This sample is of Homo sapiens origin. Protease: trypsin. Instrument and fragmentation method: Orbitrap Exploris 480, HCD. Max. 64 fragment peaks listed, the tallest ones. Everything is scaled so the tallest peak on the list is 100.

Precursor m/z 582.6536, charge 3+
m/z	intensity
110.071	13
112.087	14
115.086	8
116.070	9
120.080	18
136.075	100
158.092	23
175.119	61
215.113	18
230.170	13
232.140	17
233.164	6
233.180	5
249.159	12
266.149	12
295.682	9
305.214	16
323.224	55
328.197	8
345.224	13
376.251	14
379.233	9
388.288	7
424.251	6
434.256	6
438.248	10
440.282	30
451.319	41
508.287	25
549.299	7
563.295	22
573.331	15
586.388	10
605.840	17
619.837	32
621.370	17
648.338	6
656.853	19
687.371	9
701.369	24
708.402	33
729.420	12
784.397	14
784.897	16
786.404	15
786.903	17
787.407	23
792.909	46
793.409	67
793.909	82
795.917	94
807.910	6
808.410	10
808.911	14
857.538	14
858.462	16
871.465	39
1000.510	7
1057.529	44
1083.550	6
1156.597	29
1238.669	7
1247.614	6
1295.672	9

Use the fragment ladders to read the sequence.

Precursor (3+) at m/z 582.6536: neutral mass 1744.939 Da.

The y series goes from the C-terminus, and its starting value is water plus a proton (19.018):
y1 175.119: +156.101 = R
y2 232.140: +57.021 = G
y3 345.224: +113.084 = L/I
y4 508.287: +163.063 = Y
y5 621.370: +113.083 = L/I
y6 708.402: +87.032 = S
y7 871.465: +163.063 = Y
y8 1000.510: +129.045 = E
y9 1057.529: +57.019 = G
y10 1156.597: +99.068 = V
From the end of the y ladder to the whole peptide (MH+): 589.35 = a gap that fits E + R, or V + W, after taking off the terminal +304.21 (order open)

b-ion ladder, read starting at the N-terminus, from a single proton (1.007):
b1 434.256: +433.249 = E with the terminal +304.21
b? 1238.669: +804.413 = residues left unassigned

From b 434.256, y 1156.597 and the neutral mass: 156.10 = R

The match is (+304.21)-ERVGEYSLYIGR (calculated mass 1744.943 Da). The steps do not tell L from I, so the letters chosen there are not shown by the ladders.

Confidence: very high
Annotated peaks: 136.075 = imm Y, 175.119 = y(1), 1057.529 = y(9), 871.465 = y(7), 708.402 = y(6), 619.837 = b(8)++, 1156.597 = y(10), 508.287 = y(4), 701.369 = b(9)++, 158.092 = y(1)-NH3, 563.295 = b(7)++, 656.853 = y(11)++, 215.113 = y(2)-NH3, 621.370 = y(5), 232.140 = y(2), 305.214 = cleaved tag, 858.462 = b(5)-NH3, 573.331 = b(2)-NH3, 112.087 = imm R-NH3, 345.224 = y(3), 729.420 = b(4)-NH3, 438.248 = b(5)++, 1295.672 = y(11)-NH3, 295.682 = b(2)++, 328.197 = y(3)-NH3, 1000.510 = y(8), 1238.669 = b(8), 434.256 = b(1), 648.338 = y(11)-NH3++